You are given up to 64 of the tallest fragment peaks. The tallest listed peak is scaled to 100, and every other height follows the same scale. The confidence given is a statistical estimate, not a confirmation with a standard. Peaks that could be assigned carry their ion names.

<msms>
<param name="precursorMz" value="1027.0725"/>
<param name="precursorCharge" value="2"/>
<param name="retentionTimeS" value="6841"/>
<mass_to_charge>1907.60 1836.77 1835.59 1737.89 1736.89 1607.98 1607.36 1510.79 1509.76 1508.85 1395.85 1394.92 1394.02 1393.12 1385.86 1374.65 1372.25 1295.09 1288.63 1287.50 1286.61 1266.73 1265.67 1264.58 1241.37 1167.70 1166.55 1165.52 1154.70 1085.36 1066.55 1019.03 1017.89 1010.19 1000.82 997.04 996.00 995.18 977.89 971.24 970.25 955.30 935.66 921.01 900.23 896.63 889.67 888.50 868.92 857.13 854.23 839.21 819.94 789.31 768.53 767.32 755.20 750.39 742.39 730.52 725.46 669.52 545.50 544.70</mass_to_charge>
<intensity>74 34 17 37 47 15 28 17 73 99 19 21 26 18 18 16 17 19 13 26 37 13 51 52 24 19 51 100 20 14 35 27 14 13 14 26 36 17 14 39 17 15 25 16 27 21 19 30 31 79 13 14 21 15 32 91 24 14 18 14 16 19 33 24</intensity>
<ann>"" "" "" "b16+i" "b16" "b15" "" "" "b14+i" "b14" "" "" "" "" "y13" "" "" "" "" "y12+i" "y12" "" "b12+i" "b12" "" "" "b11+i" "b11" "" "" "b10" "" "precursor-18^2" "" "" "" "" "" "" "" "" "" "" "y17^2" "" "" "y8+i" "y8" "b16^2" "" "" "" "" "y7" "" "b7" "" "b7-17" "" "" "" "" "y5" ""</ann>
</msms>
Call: VIELGRVPMAVVEDVEVAK (prob. 99%)
Modifications: none; Matched intensity: 48%; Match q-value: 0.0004; From protein: Acetyl-CoA synthase subunit gamma (CPZ25_018695, A0A4V1GMH0); Observed mass: 2052.130 Da; Stretches of unproven order: V1-I2, E3-R6, P8-A10, E13-D14, V17-K19

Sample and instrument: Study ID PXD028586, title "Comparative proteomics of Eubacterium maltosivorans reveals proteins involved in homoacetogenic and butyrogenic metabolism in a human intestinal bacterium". Sample species: Eubacterium maltosivorans. Sample conditions: material: cells; time: late exponential phase. Proteolysis: trypsin. MS instrument: LTQ Orbitrap | fragmentation: CID. Fragment m/z values are accurate only to about 0.5.